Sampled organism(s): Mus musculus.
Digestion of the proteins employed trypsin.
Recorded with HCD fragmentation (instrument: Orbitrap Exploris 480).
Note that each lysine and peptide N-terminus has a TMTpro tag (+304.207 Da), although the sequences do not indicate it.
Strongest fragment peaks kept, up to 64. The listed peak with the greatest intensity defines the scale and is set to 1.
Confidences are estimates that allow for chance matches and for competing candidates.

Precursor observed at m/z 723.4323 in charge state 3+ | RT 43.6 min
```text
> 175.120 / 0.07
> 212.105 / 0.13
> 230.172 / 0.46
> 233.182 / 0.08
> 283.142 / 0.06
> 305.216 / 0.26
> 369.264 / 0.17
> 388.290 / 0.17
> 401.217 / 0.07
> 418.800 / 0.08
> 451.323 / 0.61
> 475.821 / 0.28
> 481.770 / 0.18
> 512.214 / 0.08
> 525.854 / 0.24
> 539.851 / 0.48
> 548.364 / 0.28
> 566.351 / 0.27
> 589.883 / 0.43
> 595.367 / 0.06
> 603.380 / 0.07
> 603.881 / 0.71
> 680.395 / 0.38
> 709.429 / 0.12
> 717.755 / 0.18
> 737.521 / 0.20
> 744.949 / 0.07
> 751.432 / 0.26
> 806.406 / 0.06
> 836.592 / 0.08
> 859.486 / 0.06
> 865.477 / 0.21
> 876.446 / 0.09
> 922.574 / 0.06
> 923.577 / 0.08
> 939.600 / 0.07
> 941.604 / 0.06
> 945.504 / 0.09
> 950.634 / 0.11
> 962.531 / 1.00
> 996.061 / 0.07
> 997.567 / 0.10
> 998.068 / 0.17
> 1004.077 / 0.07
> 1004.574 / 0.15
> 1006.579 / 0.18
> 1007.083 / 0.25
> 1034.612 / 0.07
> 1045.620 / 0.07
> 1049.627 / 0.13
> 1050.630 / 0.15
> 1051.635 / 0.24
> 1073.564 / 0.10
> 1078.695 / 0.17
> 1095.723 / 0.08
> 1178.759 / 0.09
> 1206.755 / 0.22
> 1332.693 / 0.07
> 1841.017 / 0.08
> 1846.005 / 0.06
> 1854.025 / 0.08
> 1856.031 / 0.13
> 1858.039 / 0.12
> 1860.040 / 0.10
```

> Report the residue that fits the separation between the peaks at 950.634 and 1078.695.
Observed 128.061, residue mass 128.059, matched to glutamine (Q).

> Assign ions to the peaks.
| m/z | ion |
|---|---|
| 962.531 | y6 |
| 603.881 | b5²⁺ |
| 451.323 | y1 |
| 539.851 | b4²⁺ |
| 680.395 | y3 |
| 475.821 | b3²⁺ |
| 566.351 | y2 |
| 751.432 | y4 |
| 305.216 | intact tag |
| 1206.755 | b5 |
| 865.477 | y5 |
| 737.521 | b1 |
| 481.770 | y6²⁺ |
| 717.755 | precursor-NH3³⁺ |
| 369.264 | b1²⁺ |
| 1078.695 | b4 |
| 212.105 | int. PN |
| 709.429 | b7²⁺ |
| 950.634 | b3 |
| 1073.564 | y7-NH3 |
| 945.504 | y6-NH3 |
| 1178.759 | a5 |
| 836.592 | b2 |
| 512.214 | int. PNAND |
| 418.800 | b2²⁺ |
| 744.949 | b8²⁺ |
| 1332.693 | y9 |
| 283.142 | int. PNA |
| 859.486 | b10²⁺ |
| 595.367 | b5-NH3²⁺ |

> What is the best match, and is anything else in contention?
* KVNQQPNANDK [0.99]